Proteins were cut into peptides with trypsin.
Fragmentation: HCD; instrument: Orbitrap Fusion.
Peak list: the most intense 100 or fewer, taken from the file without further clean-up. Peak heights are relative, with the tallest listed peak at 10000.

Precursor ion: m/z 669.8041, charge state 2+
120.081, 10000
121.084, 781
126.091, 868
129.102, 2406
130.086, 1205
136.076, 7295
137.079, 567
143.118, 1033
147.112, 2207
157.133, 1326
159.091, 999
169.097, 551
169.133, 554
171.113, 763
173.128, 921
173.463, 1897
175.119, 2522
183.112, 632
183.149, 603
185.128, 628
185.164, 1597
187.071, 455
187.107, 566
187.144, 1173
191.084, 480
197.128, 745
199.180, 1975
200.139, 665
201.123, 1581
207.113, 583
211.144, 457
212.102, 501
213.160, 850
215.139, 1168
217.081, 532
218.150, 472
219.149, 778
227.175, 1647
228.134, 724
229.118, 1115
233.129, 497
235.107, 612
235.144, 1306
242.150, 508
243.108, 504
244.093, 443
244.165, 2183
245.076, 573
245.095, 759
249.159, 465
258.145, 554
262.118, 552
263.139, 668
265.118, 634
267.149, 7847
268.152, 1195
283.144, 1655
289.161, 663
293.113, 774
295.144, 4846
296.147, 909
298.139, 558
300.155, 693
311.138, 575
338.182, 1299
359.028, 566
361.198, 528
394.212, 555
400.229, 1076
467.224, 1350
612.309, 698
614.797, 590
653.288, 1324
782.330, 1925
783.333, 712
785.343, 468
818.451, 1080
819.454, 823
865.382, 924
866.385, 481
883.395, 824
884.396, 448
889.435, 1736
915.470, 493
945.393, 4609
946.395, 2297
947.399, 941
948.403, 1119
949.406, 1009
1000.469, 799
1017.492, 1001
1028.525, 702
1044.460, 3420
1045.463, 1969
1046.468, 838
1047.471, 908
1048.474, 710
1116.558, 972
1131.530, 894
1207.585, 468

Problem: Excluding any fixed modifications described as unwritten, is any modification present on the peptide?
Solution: No, none to report.

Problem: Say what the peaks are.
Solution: 120.081 (F immonium), 121.084 (F immonium iso1), 136.076 (Y immonium), 137.079 (Y immonium iso1), 175.119 (y1), 267.149 (a2), 268.152 (a2 iso1), 295.144 (b2), 296.147 (b2 iso1), 338.182 (y2), 394.212 (b3), 467.224 (y3), 653.288 (y5), 782.330 (y6), 783.333 (y6 iso1), 945.393 (y7), 946.395 (y7 iso1), 947.399 (y7 iso2), 948.403 (y7 iso3), 1044.460 (y8), 1045.463 (y8 iso1), 1046.468 (y8 iso2), 1047.471 (y8 iso3)

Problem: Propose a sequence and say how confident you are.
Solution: FFVYEADEYR [confident]

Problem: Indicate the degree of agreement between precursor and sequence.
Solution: The computed m/z is 669.8037; the error is therefore +0.6 ppm.

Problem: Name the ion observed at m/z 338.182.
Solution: m/z 338.182: y2, the last 2 residues (YR), charge 1+.